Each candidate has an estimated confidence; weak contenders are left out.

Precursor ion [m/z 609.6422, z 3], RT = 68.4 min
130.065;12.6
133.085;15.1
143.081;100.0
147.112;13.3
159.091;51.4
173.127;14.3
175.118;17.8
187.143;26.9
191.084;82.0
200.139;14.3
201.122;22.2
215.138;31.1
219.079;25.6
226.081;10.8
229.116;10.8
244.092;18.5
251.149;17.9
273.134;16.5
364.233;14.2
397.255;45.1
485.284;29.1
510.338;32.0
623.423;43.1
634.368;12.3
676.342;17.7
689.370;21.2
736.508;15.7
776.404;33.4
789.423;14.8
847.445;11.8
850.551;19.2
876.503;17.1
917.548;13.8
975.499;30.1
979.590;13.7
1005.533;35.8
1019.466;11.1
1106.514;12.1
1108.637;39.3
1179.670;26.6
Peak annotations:
147.112 y1
159.091 W immonium
191.084 a2
219.079 b2
226.081 internal EN-H2O
244.092 internal EN
251.149 internal IH
364.233 internal LIH
397.255 y3
510.338 y4
623.423 y5
736.508 y6
850.551 y7
979.590 y8
1108.637 y9
1179.670 y10
Likeliest peptide: SMENWAEENLLIHLK
Probability correct: 99%
Theoretical neutral mass: 1825.9033 Da
Error: +0.8 ppm
Matched intensity: 46%
Backbone bonds with an ion: 10 of 14
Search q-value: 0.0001
Precursor neutral mass: 1825.905 Da

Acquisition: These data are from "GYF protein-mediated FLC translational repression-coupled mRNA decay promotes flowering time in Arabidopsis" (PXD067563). Sample organism: Arabidopsis thaliana. Recorded for this sample: material: seedlings; time: 1 week old; genotype: wild type; treatment: GFP-Trap pull-down; extract: GFP-Trap immunoprecipitate, on-bead digest. The peptides come from proteins digested with trypsin. The peptide ions were fragmented by HCD; the mass spectrometer was Orbitrap Eclipse.